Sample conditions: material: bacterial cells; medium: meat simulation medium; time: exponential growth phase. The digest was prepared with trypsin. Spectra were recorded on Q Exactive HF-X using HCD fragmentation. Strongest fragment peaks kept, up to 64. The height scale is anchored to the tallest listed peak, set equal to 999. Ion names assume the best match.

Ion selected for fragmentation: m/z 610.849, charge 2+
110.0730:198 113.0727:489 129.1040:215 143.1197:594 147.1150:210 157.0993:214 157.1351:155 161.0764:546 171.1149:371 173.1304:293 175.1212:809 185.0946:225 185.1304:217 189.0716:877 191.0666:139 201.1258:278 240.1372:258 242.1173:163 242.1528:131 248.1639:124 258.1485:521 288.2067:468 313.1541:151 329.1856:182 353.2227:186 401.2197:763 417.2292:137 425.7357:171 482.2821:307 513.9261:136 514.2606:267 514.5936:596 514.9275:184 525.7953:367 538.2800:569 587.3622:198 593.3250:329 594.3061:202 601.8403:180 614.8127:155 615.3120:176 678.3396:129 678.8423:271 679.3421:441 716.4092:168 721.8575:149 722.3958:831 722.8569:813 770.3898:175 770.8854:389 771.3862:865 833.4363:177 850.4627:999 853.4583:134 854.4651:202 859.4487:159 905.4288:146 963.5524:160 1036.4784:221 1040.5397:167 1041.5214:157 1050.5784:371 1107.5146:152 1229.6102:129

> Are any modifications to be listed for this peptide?
No, none to report.

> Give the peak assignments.
- 175.12: y1
- 401.22: y3
- 538.28: y4
- 850.46: y7
- 425.74: y7++
- 963.55: y8
- 482.28: y8++
- 1050.58: y9
- 525.80: y9++
- 171.11: b2
- 258.15: b3
- 833.44: y7-NH3
- 240.14: b3-H2O
- 353.22: b4-H2O
- 143.12: a2
- 601.84: p-H2O++
- 329.19: internal SIQ
- 110.07: imm. H

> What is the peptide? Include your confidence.
GISIQIAHPER, probability 99%

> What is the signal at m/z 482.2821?
m/z 482.2821 corresponds to y8++, i.e. the last 8 residues (IQIAHPER), charge 2+.

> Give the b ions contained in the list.
b2 and b3.

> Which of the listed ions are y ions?
y1, y3, y4, y7, y8 and y9.